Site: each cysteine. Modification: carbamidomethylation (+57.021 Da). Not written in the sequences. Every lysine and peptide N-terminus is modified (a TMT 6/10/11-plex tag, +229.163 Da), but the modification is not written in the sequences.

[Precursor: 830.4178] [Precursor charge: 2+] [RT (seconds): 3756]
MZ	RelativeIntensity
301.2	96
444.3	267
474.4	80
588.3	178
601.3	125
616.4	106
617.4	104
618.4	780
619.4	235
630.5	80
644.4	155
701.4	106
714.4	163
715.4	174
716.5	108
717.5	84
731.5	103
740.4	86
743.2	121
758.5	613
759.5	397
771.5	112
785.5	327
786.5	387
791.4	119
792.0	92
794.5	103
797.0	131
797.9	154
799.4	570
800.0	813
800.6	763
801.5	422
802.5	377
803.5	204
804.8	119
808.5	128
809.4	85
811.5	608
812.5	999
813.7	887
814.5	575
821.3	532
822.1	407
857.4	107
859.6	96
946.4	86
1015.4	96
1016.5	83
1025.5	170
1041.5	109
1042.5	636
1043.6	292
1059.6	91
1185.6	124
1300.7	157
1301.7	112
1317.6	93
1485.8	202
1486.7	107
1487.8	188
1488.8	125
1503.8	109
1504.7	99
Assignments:
618.4	b3
1042.5	y9
821.3	p-H2O++
801.5	y7
1043.6	y9 isotope
619.4	b3 isotope
1485.8	b11
1025.5	y9-NH3
714.4	y6
601.3	y5
1041.5	b7-H2O
1486.7	b11 isotope
859.6	b5
1317.6	y11
1059.6	b7
946.4	b6
What it could be:
1. LCDQLSIHSSDR: 99%
Elemental formula: C65[13C]4H115N20[15N]O24S; Calculated mass: 1658.8249 Da; Matched intensity: 26%; Cleavages seen: 6 of 11; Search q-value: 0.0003; Residues the ladder does not order: C2-D3, Q4-L5, H8-D11

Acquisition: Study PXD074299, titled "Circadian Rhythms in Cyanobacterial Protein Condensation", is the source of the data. The biological source of the sample is Synechococcus elongatus PCC 7942 = FACHB-805. Recorded for this sample: strain: PCC 7942; time: dawn; extract: insoluble pellet fraction. The peptides come from proteins digested with trypsin. The measurements used Orbitrap Fusion Lumos as the mass spectrometer and CID for fragmentation. Low-resolution MS/MS; allow 0.5 m/z on fragment masses.